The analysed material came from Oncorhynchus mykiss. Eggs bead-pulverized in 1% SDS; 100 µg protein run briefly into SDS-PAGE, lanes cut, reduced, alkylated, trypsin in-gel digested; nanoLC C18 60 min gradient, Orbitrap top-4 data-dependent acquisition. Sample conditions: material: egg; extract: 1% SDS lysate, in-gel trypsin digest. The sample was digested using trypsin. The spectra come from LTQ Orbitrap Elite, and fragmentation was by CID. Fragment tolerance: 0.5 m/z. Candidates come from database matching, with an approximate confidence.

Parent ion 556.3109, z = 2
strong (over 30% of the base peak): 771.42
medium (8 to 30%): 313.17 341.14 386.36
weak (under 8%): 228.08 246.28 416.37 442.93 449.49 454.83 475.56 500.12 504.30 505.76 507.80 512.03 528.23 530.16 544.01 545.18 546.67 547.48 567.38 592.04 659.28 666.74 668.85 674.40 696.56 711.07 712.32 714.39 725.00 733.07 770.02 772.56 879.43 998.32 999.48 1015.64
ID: LGGLPEEGLAR
Probability: 99%
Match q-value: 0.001
Order not shown by the fragments: E7-R11
Interpreted peaks:
mz,ion
313.17,a4
341.14,b4
386.36,y7^2
442.93,y8^2
500.12,y10^2
545.18,y5
547.48,p-H2O^2
567.38,b6
674.40,y6
771.42,y7
772.56,y7 M+1